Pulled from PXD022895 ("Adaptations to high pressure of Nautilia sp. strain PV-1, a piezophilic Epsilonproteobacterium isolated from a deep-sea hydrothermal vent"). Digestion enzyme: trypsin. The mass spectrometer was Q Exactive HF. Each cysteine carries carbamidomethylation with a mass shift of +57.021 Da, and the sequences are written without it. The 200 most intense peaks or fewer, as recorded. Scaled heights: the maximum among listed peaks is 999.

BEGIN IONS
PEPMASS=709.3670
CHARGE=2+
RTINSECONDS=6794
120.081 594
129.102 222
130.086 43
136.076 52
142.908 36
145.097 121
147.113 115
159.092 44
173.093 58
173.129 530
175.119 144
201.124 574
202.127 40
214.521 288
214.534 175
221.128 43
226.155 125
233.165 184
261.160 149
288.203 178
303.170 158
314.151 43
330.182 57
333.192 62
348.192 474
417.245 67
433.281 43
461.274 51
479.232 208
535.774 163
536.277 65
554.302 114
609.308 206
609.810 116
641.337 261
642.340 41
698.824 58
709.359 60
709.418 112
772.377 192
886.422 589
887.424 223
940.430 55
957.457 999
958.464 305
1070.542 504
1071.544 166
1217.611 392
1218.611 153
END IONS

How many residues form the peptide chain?
Residue count: 12.

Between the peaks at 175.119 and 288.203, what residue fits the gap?
A difference of 113.084 is observed; it matches leucine or isoleucine (L/I), residue mass 113.084.

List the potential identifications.
SLFLANMSHEIR
Conf.: 0.99

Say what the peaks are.
imm F = 120.081, a2 = 173.129, y1 = 175.119, b2 = 201.124, b2 isotope = 202.127, int. LF-CO = 233.165, int. LF = 261.160, y2 = 288.203, b3-H2O = 330.182, b3 = 348.192, y3 = 417.245, a4 = 433.281, b4 = 461.274, y8++ = 479.232, y9++ = 535.774, y9++ isotope = 536.277, y4 = 554.302, y10++ = 609.308, y10++ isotope = 609.810, y5 = 641.337, y5 isotope = 642.340, y6 = 772.377, y7 = 886.422, y7 isotope = 887.424, y8-NH3 = 940.430, y8 = 957.457, y8 isotope = 958.464, y9 = 1070.542, y9 isotope = 1071.544, y10 = 1217.611, y10 isotope = 1218.611

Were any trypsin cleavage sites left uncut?
None were missed.